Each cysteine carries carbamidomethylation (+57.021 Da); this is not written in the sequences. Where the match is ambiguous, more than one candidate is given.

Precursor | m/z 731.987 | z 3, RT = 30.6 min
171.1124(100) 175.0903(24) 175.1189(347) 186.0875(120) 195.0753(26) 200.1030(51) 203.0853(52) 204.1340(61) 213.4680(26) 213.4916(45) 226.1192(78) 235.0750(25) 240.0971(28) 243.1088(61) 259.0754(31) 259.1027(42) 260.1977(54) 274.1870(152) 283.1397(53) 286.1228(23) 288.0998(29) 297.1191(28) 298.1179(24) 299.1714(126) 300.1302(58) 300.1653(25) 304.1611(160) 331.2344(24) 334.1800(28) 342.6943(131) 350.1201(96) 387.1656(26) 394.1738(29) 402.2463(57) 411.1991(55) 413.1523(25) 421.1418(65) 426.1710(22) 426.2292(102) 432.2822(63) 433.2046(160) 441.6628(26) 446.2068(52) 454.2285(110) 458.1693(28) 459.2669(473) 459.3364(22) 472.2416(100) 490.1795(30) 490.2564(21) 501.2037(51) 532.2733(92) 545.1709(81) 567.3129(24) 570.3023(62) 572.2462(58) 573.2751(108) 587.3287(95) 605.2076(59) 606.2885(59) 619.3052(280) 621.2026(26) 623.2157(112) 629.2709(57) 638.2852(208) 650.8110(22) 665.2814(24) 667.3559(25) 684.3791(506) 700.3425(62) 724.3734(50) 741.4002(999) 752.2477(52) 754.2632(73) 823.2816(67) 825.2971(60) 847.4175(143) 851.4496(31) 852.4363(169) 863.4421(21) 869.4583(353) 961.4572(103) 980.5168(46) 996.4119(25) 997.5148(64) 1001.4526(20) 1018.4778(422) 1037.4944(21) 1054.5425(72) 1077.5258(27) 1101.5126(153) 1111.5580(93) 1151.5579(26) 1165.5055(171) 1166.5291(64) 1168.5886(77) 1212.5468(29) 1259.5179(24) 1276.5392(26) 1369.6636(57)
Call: MAM[Oxidation]SADMAGGSGGGQQGPQGQVR
Assignment confidence: strong
Other candidates: M[Oxidation]AMSADMAGGSGGGQQGPQGQVR [very weak]
PTMs: oxidation on M3
Chemical formula: C84H140N30O33S3
Calculated mass: 2192.9361 Da
Matched intensity: 57%
Bond coverage: 17 of 22
Protein: Uncharacterized protein (DPMN_108715, A0A9D4K9F4)
Location: 729-751
Taxon: Dreissena polymorpha
Measured neutral mass: 2192.939 Da
Order not fixed by the main ion series: M1-A2, S4-D6, G9-S11
Fragment matches, assuming the first: 175.1189 [y1] | 274.1870 [y2] | 402.2463 [y3] | 459.2669 [y4] | 587.3287 [y5] | 684.3791 [y6] | 342.6943 [y6^2] | 741.4002 [y7] | 869.4583 [y8] | 997.5148 [y9] | 1054.5425 [y10] | 1111.5580 [y11] | 1168.5886 [y12] | 1369.6636 [y15] | 203.0853 [b2] | 350.1201 [b3] | 623.2157 [b6] | 754.2632 [b7] | 825.2971 [b8] | 570.3023 [y5-17] | 667.3559 [y6-17] | 334.1800 [y6-17^2] | 724.3734 [y7-17] | 852.4363 [y8-17] | 1151.5579 [y12-17] | 619.3052 [y13-18^2] | 286.1228 [b3-64] | 490.1795 [b5-18] | 605.2076 [b6-18] | 175.0903 [a2] | 186.0875 [int(GQ)] | 226.1192 [int(PQ)] | 235.0750 [int(M[Oxidation]S)] | 243.1088 [int(GGQ)] | 259.1027 [int(GGSG)] | 283.1397 [int(QGP)] | 300.1302 [int(GGGQ)] | 411.1991 [int(QQGP)] | 421.1418 [int(M[Oxidation]SAD)]

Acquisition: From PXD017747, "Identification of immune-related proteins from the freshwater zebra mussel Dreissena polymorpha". The sample under study is from Dreissena polymorpha. For digestion, trypsin was used. The spectra were recorded on Q Exactive HF.